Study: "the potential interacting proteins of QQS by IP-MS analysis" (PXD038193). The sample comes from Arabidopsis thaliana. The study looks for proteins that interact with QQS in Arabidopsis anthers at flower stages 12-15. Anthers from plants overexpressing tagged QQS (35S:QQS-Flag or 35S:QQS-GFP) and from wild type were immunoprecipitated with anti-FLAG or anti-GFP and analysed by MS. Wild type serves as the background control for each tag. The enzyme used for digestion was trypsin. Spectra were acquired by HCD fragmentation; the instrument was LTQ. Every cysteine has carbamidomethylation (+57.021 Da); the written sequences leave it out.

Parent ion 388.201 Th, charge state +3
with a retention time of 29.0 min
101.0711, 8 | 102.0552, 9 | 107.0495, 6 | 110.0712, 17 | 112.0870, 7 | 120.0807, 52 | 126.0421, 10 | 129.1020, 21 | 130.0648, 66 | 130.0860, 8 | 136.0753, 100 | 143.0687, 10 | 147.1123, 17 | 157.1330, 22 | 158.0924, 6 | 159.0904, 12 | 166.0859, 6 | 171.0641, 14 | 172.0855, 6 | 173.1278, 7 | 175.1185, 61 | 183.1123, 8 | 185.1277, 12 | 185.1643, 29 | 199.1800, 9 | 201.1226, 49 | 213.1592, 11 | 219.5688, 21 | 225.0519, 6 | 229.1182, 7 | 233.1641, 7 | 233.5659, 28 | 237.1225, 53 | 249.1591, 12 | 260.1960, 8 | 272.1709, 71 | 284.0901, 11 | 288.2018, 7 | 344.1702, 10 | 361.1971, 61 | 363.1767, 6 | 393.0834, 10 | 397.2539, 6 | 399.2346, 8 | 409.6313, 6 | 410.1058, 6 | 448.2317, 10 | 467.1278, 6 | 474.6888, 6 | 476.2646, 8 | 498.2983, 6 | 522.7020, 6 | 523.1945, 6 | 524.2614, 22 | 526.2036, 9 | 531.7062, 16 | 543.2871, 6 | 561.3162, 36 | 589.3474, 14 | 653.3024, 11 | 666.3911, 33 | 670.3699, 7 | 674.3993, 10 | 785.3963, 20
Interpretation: TYIDCLHIK (99%)
Elemental formula: C52H83N13O15S
Backbone bonds with an ion: 5 of 8
Assigned peaks: 136.0753 is immonium Y; 237.1225 is a2; 524.2614 is CLHI internal; 129.1020 is y1-H2O; 785.3963 is y6; 147.1123 is y1; 110.0712 is immonium H; 526.2036 is DCLH internal; 130.0860 is y1-NH3; 260.1960 is y2; 670.3699 is y5; 397.2539 is y3